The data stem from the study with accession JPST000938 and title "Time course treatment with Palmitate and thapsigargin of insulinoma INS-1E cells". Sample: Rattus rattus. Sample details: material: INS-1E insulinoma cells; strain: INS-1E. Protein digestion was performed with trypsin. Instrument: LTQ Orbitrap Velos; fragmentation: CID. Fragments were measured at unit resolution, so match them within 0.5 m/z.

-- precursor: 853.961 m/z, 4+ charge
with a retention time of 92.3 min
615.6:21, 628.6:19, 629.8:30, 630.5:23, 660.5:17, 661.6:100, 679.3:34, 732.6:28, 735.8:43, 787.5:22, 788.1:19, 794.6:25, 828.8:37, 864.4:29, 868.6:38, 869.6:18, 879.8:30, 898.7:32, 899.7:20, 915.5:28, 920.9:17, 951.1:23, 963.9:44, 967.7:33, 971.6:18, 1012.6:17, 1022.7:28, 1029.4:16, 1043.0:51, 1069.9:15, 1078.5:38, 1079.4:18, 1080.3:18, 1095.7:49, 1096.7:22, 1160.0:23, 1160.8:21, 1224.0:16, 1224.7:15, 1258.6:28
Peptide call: (itraq8)-YAVDDVQYADEIASVLTSRNPSVLLTLR
Est. probability: 99%
Calculated mass: 3411.8193 Da
Intensity explained: 55%
Backbone bonds with an ion: 14 of 27
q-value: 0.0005
Protein: Xaa-Pro dipeptidase (Pepd, Q5I0D7)
Protein positions: 121-148
Matched peaks:
615.6 y5
628.6 y11++
679.3 y12++
735.8 y13++
828.8 y15++
864.4 y16++
868.6 b5
869.6 b5 isotope
898.7 y8
899.7 y8 isotope
920.9 y17++
963.9 b15-H2O++
967.7 b6
1012.6 y9
1029.4 b16++
1043.0 y19++
1078.5 y20++
1095.7 b7
1096.7 b7 isotope
1160.0 y21++
1224.0 y22++